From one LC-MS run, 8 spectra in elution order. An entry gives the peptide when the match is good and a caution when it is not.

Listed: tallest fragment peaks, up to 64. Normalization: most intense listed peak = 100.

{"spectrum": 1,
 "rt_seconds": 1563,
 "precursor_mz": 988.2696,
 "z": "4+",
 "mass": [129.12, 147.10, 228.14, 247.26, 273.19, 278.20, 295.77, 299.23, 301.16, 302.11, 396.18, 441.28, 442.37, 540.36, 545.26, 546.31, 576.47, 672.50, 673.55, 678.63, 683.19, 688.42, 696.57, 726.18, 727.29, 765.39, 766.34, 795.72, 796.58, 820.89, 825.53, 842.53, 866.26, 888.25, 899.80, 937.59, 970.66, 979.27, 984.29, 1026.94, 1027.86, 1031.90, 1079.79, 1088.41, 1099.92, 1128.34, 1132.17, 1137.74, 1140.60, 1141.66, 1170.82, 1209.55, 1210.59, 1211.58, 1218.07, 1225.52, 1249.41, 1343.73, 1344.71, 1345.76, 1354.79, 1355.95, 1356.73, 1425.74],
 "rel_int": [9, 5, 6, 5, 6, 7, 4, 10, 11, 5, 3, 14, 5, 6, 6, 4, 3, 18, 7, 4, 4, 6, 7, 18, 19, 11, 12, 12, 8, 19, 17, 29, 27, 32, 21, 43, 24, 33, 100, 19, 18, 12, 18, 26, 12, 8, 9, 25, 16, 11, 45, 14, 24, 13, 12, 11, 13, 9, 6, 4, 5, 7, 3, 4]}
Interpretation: ARAPPPPGKPAAQNVHSEQKLPHDATLGSQQSLVYMK selected as M+1 (confidence 80%)
Peak annotations: 147.10 [y1] | 278.20 [y2] | 441.28 [y3] | 540.36 [y4] | 1140.60 [y10] | 1354.79 [y12] | 1425.74 [y13] | 888.25 [y16++] | 1249.41 [y22++] | 1355.95 [y24++] | 970.66 [y26+++] | 228.14 [b2] | 299.23 [b3] | 396.18 [b4] | 247.26 [b5++] | 295.77 [b6++] | 795.72 [b16++] | 1031.90 [b20++] | 899.80 [b26+++] | 937.59 [b27+++] | 1099.92 [b32+++] | 129.12 [y1-H2O] | 727.29 [b8-NH3 or b15++] | 866.26 [y23+++ or b25+++] | 1088.41 [b21++ or y30+++] | 442.37 [y3 M+1] | 1141.66 [y10 M+1]

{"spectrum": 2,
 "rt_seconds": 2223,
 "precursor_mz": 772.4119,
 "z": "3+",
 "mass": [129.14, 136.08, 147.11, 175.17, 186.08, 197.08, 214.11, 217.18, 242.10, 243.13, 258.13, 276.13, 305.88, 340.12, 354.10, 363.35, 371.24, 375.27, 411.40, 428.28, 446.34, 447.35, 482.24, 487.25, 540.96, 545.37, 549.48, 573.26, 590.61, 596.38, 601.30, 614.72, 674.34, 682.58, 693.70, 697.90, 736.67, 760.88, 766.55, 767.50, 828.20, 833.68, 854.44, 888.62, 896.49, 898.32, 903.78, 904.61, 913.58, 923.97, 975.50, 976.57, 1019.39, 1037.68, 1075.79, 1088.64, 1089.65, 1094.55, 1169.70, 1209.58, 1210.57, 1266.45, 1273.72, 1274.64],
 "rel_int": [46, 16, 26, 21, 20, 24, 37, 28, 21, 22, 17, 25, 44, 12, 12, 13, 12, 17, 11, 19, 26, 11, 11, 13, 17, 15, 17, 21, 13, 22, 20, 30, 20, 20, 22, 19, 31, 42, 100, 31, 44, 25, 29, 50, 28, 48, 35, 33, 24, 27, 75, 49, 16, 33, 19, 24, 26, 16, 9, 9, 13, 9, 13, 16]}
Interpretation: QLEETKALQGQISSQQVAVEK selected as M+1 (confidence 55%) / QLEETKALQGQ[+0.9840]ISSQQVAVEK (confidence 20%) / QLEETKALQ[+0.9840]GQISSQQVAVEK (confidence 10%)
Peak annotations, assuming the first: 147.11 [y1] | 276.13 [y2] | 375.27 [y3] | 446.34 [y4] | 545.37 [y5] | 888.62 [y8] | 975.50 [y9] | 1088.64 [y10] | 1273.72 [y12] | 242.10 [b2] | 371.24 [b3] | 601.30 [b5] | 913.58 [b8] | 129.14 [y1-H2O] | 258.13 [y2-H2O] | 428.28 [y4-H2O] | 482.24 [b4-H2O] | 896.49 [b8-NH3] | 540.96 [b10-H2O++] | 1209.58 [b11-NH3] | 1075.79 [b20-H2O++] | 214.11 [a2] | 573.26 [a5] | 976.57 [y9 M+1]

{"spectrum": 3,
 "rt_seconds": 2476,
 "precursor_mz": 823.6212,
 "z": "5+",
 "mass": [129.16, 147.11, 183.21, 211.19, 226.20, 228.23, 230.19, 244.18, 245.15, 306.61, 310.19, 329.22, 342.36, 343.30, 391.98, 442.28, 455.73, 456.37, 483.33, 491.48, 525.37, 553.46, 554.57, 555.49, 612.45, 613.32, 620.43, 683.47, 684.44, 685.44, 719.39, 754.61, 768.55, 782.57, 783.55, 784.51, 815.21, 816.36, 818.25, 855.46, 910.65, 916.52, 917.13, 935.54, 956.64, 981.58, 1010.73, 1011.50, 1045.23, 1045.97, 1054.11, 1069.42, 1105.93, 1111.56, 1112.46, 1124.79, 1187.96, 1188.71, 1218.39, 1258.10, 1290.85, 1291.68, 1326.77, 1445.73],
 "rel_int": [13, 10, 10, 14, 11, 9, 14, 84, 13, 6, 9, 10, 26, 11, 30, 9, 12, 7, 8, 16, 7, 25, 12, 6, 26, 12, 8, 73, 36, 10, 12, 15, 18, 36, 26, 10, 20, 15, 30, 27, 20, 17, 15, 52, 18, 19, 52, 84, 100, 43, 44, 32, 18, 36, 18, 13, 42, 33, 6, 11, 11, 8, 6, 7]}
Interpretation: RQVVEAVQAPVQER[+0.9840]PEAEEERDSLGPEQTSSQPLVPK (confidence 35%) / RQVVEAVQAPVQERPEAEEERDSLGPEQTSSQPLVPK selected as M+1 (confidence 30%) / RQVVEAVQAPVQERPEAEEER[+0.9840]DSLGPEQTSSQPLVPK (confidence 20%) / RQVVEAVQAPVQ[+0.9840]ERPEAEEERDSLGPEQTSSQPLVPK (confidence 5%)
Peak annotations, assuming the first: 147.11 [y1] | 244.18 [y2] | 343.30 [y3] | 456.37 [y4] | 553.46 [y5] | 768.55 [y7] | 855.46 [y8] | 956.64 [y9] | 1045.23 [y28+++] | 1111.56 [y30+++] | 483.33 [b4] | 612.45 [b5] | 306.61 [b5++] | 683.47 [b6] | 342.36 [b6++] | 782.57 [b7] | 391.98 [b7++] | 910.65 [b8] | 981.58 [b9] | 491.48 [b9++] | 935.54 [b25+++] | 1187.96 [b32+++] | 1258.10 [b34+++] | 226.20 [y2-H2O] | 129.16 [a1 or y1-H2O] | 613.32 [b5 M+1] | 684.44 [b6 M+1]

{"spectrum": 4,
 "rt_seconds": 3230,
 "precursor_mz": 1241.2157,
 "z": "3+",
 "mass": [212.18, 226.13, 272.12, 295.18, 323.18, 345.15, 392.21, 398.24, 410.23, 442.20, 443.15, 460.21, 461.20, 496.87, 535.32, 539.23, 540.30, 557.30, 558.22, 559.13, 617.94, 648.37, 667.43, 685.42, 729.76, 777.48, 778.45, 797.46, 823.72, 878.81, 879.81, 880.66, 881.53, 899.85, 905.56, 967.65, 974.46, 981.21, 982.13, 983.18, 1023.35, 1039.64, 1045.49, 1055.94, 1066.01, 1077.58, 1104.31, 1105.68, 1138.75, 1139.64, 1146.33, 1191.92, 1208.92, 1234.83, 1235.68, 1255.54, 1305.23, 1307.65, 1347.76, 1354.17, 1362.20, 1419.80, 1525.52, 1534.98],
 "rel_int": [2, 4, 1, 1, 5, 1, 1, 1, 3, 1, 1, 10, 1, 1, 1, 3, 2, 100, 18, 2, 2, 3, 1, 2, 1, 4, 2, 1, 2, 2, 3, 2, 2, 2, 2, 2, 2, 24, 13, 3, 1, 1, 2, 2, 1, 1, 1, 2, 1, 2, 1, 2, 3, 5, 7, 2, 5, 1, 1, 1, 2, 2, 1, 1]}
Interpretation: RQLHIEGASLELS[+79.9663]DDDTESKTSDVNDTQPPQSE (confidence 65%) / RQLHIEGASLELSDDDT[+79.9663]ESKTSDVNDTQPPQSE (confidence 10%) / RQLHIEGASLELSDDDTES[+79.9663]KTSDVNDTQPPQSE (confidence 10%) / RQLHIEGASLELSDDDTESKTS[+79.9663]DVNDTQPPQSE (confidence 5%)
Peak annotations, assuming the first: 460.21 [y4] | 557.30 [y5] | 648.37 [b5] | 777.48 [b6] | 905.56 [b8] | 1105.68 [b10] | 1234.83 [b11] | 617.94 [b11++] | 981.21 [b17++] | 1045.49 [b18++] | 539.23 [y5-H2O] | 1255.54 [b23-H3PO4++] | 1305.23 [b24-H3PO4++] | 461.20 [y4 M+1] | 558.22 [y5 M+1] | 778.45 [b6 M+1]

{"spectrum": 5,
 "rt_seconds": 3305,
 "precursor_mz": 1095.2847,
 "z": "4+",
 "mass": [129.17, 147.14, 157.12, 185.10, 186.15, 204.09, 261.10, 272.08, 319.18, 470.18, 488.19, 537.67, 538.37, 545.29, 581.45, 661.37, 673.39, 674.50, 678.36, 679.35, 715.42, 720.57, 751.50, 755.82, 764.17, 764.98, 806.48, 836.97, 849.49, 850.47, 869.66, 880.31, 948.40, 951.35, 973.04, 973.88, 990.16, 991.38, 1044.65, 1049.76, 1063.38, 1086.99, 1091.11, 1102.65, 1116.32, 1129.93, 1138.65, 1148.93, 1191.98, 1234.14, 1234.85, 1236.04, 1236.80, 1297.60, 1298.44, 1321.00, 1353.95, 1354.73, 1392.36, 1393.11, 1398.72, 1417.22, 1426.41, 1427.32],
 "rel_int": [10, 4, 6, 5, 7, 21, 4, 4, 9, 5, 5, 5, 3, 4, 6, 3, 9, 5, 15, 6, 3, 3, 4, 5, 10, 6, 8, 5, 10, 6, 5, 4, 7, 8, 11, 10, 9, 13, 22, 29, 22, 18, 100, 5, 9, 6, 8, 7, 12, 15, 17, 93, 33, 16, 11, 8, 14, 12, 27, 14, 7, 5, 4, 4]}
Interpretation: ALSSEGKPYVTKEELYQNLTREQADYCVSHMKPYVDGK selected as M+1 (confidence 85%)
Peak annotations: 147.14 [y1] | 204.09 [y2] | 319.18 [y3] | 678.36 [y6] | 806.48 [y7] | 764.17 [y13++] | 1063.38 [y18++] | 1236.04 [y31+++] | 1297.60 [y33+++] | 185.10 [b2] | 272.08 [b3] | 488.19 [b5] | 545.29 [b6] | 673.39 [b7] | 1426.41 [b25++] | 1234.14 [b32+++] | 1353.95 [b35+++] | 129.17 [y1-H2O] | 186.15 [y2-H2O] | 661.37 [y6-NH3] | 470.18 [b5-H2O] | 1417.22 [b25-H2O++] | 157.12 [a2] | 1392.36 [b36+++ or y36-H2O+++] | 674.50 [b7 M+1] | 679.35 [y6 M+1]

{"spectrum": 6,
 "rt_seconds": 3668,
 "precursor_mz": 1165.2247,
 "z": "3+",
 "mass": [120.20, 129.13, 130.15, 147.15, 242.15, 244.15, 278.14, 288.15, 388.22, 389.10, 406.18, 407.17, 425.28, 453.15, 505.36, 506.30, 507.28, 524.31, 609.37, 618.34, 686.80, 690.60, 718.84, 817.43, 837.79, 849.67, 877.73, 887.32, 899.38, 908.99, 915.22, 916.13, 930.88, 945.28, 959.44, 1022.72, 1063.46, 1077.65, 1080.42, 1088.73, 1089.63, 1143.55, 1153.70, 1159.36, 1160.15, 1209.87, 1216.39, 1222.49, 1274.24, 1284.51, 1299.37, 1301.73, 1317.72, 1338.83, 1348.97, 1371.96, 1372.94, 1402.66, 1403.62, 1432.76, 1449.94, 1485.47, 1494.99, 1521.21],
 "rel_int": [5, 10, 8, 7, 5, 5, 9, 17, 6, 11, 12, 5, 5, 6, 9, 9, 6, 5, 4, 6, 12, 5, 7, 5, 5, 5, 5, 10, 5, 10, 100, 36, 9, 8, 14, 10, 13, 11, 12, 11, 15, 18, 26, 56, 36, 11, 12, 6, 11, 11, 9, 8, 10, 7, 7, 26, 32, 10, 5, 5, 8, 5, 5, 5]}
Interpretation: QDSNRSEKETTQVVQEAEPESGAQPRPGYFK selected as M+1 (confidence 40%)
Peak annotations: 147.15 [y1] | 1063.46 [y9] | 1209.87 [y22++] | 1338.83 [y24++] | 244.15 [b2] | 945.28 [b8] | 930.88 [b16++] | 1143.55 [b20++] | 129.13 [y1-H2O] | 1432.76 [b26-H2O++] | 120.20 [imm F]

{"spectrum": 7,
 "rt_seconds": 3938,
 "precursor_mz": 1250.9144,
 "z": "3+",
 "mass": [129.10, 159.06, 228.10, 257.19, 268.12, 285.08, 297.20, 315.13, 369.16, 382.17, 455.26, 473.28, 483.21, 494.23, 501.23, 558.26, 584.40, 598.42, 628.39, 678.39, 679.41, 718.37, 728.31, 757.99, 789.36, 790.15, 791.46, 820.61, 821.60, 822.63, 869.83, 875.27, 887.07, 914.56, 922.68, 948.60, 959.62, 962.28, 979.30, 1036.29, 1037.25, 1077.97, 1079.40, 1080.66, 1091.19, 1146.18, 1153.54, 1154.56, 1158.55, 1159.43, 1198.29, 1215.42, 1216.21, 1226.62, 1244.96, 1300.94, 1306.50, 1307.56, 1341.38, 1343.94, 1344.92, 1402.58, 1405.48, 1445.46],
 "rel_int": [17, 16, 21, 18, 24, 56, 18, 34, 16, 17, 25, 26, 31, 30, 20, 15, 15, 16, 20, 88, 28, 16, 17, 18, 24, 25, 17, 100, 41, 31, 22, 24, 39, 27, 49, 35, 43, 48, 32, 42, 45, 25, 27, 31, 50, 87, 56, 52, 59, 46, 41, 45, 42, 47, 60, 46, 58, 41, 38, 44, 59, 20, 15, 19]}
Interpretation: GGLSWGSTDSDSGNDSGVNLAEERQPSSPALPSPYSK selected as M+1 (confidence 85%) / GGLSWGSTDSDSGNDSGVN[+0.9840]LAEERQPSSPALPSPYSK (confidence 10%)
Peak annotations, assuming the first: 494.23 [y4] | 678.39 [y6] | 791.46 [y7] | 959.62 [y9] | 757.99 [y14++] | 887.07 [y16++] | 922.68 [y17++] | 979.30 [y18++] | 1036.29 [y19++] | 1215.42 [y23++] | 1300.94 [y25++] | 1445.46 [y28++] | 1146.18 [y33+++] | 228.10 [b3] | 315.13 [b4] | 501.23 [b5] | 558.26 [b6] | 948.60 [b10] | 129.10 [y1-H2O] | 297.20 [b4-H2O] | 483.21 [b5-H2O] | 728.31 [b8-H2O] | 473.28 [a5] | 718.37 [a8 or y20-H2O+++] | 1244.96 [parent-H2O+++] | 159.06 [imm W] | 679.41 [y6 M+1]

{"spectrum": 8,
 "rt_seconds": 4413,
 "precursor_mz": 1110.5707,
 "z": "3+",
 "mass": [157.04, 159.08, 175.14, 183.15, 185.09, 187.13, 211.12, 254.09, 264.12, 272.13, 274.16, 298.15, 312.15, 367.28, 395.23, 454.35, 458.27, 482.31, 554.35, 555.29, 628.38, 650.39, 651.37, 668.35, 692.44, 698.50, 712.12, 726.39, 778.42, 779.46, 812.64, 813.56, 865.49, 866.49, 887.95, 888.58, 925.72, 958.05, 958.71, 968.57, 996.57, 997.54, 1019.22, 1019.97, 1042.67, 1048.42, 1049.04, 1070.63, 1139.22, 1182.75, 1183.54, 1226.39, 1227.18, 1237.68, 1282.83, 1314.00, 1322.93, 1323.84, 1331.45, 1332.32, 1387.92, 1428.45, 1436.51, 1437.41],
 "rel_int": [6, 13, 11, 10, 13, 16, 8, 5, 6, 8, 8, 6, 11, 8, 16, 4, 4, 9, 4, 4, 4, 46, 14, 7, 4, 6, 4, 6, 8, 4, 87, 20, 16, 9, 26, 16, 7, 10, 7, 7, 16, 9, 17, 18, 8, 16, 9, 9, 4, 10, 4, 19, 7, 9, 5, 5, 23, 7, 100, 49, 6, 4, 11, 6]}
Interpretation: SVSPSPLPLSSNNIAQISNGQQLMSQPQLHR selected as M+1 (confidence 40%) / SVSPSPLPLSSNNIAQISN[+0.9840]GQQLMSQPQLHR (confidence 20%) / SVSPSPLPLSSN[+0.9840]NIAQISNGQQLMSQPQLHR (confidence 10%) / SVSPSPLPLSSNN[+0.9840]IAQISNGQQLMSQPQLHR (confidence 10%)
Peak annotations, assuming the first: 175.14 [y1] | 312.15 [y2] | 650.39 [y5] | 778.42 [y6] | 865.49 [y7] | 996.57 [y8] | 1237.68 [y10] | 712.12 [y12++] | 812.64 [y14++] | 968.57 [y17++] | 1139.22 [y20++] | 1182.75 [y21++] | 1226.39 [y22++] | 1282.83 [y23++] | 1331.45 [y24++] | 1387.92 [y25++] | 1436.51 [y26++] | 958.05 [y26+++] | 1019.22 [y28+++] | 1048.42 [y29+++] | 187.13 [b2] | 274.16 [b3] | 458.27 [b5] | 555.29 [b6] | 668.35 [b7] | 159.08 [a2] | 887.95 [b18-H2O++ or y24+++] | 651.37 [y5 M+1] | 779.46 [y6 M+1] | 866.49 [y7 M+1] | 997.54 [y8 M+1]

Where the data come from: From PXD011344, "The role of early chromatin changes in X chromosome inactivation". Species sampled: Mus musculus. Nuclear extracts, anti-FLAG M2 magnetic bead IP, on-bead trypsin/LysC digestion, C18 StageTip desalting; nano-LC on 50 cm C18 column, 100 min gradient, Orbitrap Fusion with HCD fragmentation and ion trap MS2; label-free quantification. Recorded for this sample: strain: TX1072 female embryonic stem cell line or derived clone; material: embryonic stem cell nuclear extract; extract: anti-FLAG immunoprecipitation, on-bead digest. Cleaved with trypsin. These are HCD spectra acquired on Orbitrap Fusion. Fragments were measured at unit resolution, so match them within 0.5 m/z.